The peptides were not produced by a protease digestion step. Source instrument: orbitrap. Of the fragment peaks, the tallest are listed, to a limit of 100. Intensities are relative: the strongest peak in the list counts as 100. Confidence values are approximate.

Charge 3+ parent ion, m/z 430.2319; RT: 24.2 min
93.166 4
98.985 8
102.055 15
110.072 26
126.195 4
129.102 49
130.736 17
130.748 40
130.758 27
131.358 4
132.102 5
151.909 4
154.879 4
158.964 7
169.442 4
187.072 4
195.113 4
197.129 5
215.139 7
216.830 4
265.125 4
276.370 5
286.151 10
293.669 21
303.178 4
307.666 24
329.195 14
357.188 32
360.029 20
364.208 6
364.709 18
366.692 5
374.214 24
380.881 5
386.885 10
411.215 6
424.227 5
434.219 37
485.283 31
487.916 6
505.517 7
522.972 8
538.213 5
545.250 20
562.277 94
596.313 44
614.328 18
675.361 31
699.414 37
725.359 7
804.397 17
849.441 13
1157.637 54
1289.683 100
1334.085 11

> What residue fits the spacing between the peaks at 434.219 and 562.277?
They sit 128.058 apart, and that matches glutamine (Q) (residue mass 128.059).

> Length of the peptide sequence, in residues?
The peptide is 10 residues long.

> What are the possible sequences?
REAKELQQRM
Estimated confidence: 99%

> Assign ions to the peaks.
{"imm. E": 102.055, "b2+": 286.151, "b5++": 307.666, "a3+": 329.195, "b3+": 357.188, "b6++": 364.208, "precursor-H2O+++": 424.227, "y3+": 434.219, "b4+": 485.283, "y4-NH3+": 545.250, "y4+": 562.277, "b5-H2O+": 596.313, "b5+": 614.328, "y5+": 675.361, "y6+": 804.397}

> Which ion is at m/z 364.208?
m/z 364.208 = b6++; the first 6 residues (REAKEL), charge 2+.

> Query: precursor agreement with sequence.
Error +1.6 ppm vs. calculated m/z 430.2312.

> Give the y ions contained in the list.
y3, y4, y5 and y6.

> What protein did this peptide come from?
Plectin (PLEC, Q15149), residues 1525 to 1534.